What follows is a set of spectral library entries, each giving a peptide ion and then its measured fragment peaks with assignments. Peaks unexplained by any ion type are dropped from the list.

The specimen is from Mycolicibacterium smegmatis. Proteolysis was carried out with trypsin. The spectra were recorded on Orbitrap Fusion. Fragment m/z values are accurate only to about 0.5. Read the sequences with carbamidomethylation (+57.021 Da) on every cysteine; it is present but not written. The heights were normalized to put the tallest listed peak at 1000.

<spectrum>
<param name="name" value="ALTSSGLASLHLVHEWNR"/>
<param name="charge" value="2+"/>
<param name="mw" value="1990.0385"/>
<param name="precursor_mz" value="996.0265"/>
<mz>1090.5 840.5 953.6 741.3 904.0 175.1 286.2 604.2 1290.7 475.2 1361.7 1291.8 853.6 157.0 986.9 1151.7 1203.7 185.2 1362.8 1091.6 681.3 960.8 1038.6 742.3 770.6</mz>
<intensity>1000 899 702 693 636 621 577 552 549 543 503 500 463 455 449 432 403 396 381 371 293 285 243 236 233</intensity>
<ion>"y8" "y6" "y7" "y5" "y16^2" "y1" "b3" "y4" "y10" "y3" "y11" "y10 M+1" "y15^2" "a2 or y1-18" "p-18^2" "b12" "y9" "b2" "y11 M+1" "y8 M+1" "y11^2" "y17^2" "b11" "y5 M+1" "b9-18"</ion>
</spectrum>
Est. probability: 99%

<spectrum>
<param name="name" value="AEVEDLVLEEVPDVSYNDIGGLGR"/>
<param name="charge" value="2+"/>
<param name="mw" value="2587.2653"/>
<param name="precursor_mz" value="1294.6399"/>
<mz>1362.7 1363.7 572.4 657.3 756.4 544.2 201.1 429.3 658.3 1150.6 459.2 526.2 1051.5 300.2 1151.6 639.4 1052.5 869.5 629.4 328.2 411.1 573.5 232.1</mz>
<intensity>1000 808 678 584 470 350 343 332 320 285 282 267 246 235 214 201 188 178 177 170 168 150 149</intensity>
<ion>"y13" "y13 M+1" "y6" "b6" "b7" "b5" "b2" "b4" "b6 M+1" "y11" "y5" "b5-18" "y10" "b3" "y11 M+1" "b6-18" "y10 M+1" "b8" "a6" "y3-17" "b4-18" "y6 M+1" "y2"</ion>
</spectrum>
Est. probability: 99%

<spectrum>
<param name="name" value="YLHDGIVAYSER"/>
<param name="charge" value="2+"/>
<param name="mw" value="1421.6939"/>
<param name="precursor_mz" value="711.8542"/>
<mz>574.0 1009.6 894.6 1010.5 895.6 724.4 414.2 175.1 625.3 249.2 396.3 1146.6 529.4 1147.6 725.3 630.6 837.5 1128.6 374.2</mz>
<intensity>1000 793 562 480 413 390 325 298 293 284 204 176 167 159 152 110 100 97 96</intensity>
<ion>"y10^2" "y9" "y8" "y9 M+1" "y8 M+1" "y6" "b3" "y1" "y5" "a2" "b3-18" "y10" "b4" "y10 M+1" "y6 M+1" "y11^2" "y7" "y10-18" "y3-17"</ion>
</spectrum>
Est. probability: 99%

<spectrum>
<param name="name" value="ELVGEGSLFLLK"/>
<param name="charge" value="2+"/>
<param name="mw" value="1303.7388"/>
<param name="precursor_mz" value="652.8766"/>
<mz>215.2 243.1 963.6 777.5 373.3 225.1 1062.7 964.6 520.4 147.1 130.1 129.1 324.2 1063.5 371.3</mz>
<intensity>1000 490 476 252 242 221 219 202 175 153 127 125 116 111 89</intensity>
<ion>"a2" "b2" "y9" "y7" "y3" "b2-18" "y10" "y9 M+1" "y4" "y1" "y1-17" "y1-18" "b3-18" "y10 M+1" "a4"</ion>
</spectrum>
Est. probability: 99%

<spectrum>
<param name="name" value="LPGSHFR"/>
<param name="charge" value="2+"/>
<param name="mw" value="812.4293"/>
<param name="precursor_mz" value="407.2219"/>
<mz>603.3 350.8 700.4 546.3 604.3 175.2 322.2 341.8 302.3 459.2 586.3 701.3 273.7 585.3 183.2 442.2 547.3 683.4 587.2 460.3 682.4 211.2 528.3</mz>
<intensity>1000 613 319 246 240 191 132 127 121 118 97 94 87 71 57 43 41 41 27 24 23 21 17</intensity>
<ion>"y5" "y6^2" "y6" "y4" "y5 M+1" "y1" "y2" "y6-18^2" "y5^2" "y3" "y5-17" "y6 M+1" "y4^2" "y5-18" "a2" "y3-17" "y4 M+1" "y6-17" "y5-17 M+1" "y3 M+1" "y6-18" "b2" "y4-18"</ion>
</spectrum>
Est. probability: 99%